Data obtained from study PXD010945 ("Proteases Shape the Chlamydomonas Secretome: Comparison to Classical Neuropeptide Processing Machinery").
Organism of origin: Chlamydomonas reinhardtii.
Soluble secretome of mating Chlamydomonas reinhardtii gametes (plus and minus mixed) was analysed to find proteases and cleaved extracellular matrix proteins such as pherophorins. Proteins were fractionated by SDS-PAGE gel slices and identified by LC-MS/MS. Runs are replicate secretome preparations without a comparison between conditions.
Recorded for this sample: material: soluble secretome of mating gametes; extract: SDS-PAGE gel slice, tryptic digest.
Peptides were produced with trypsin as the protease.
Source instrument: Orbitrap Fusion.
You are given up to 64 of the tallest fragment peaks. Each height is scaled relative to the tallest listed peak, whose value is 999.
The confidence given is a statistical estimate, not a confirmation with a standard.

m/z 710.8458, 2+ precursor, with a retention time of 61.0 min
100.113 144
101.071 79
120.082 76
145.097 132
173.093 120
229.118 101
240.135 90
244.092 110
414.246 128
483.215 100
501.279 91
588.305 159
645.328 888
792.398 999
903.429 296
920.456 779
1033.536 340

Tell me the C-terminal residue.
Arginine (R)

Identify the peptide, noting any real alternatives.
GADGSLQFGSSPAAR (0.99)

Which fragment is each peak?
  414.246 y4
  501.279 y5
  588.305 y6
  645.328 y7
  792.398 y8
  920.456 y9
  1033.536 y10
  244.092 b3
  903.429 y9-NH3
  483.215 b6-H2O
  101.071 a2
  240.135 internal PAA
  120.082 imm(F)